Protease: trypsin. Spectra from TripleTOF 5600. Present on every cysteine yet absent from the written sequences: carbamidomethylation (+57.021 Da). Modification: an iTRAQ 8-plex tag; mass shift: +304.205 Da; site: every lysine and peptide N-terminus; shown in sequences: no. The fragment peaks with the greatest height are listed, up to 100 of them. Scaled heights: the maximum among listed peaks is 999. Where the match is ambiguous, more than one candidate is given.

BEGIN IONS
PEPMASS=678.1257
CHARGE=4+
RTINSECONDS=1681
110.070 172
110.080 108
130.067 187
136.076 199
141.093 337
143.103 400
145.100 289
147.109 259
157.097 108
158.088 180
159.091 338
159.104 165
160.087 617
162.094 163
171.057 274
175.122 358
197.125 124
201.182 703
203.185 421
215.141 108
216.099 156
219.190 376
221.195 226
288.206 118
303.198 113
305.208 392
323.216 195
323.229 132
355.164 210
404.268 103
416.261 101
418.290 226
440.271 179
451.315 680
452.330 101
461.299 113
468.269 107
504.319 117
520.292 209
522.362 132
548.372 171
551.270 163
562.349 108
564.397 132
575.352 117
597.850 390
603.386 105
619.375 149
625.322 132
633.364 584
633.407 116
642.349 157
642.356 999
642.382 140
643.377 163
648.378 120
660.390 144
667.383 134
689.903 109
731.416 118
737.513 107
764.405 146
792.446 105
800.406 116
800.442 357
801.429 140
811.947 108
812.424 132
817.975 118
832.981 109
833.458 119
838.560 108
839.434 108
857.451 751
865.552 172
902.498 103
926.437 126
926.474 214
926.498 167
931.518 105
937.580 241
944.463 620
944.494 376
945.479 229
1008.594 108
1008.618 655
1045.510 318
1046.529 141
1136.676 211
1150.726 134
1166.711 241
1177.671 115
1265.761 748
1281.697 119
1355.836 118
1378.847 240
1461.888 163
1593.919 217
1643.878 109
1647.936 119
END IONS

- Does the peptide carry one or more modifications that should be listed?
  No modifications to list.

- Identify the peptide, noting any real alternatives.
  KEAAWAITNATSGGTPEQIR, firm

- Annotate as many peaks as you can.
  175.122: y1
288.206: y2
416.261: y3
642.356: y5
857.451: y8
944.494: y9
1045.510: y10
737.513: b1
937.580: b3
1008.618: b4
597.850: b5^2
1265.761: b6
633.364: b6^2
1378.847: b7
1593.919: b9
832.981: b10^2
625.322: y5-17
839.434: y8-18
926.474: y9-18
1177.671: b5-17
1461.888: b8-18
1647.936: b10-17
838.560: a2
216.099: internal-GGT
159.091: W immonium

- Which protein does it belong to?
  Importin subunit alpha-7 (Kpna6, O35345), residues 396 to 415.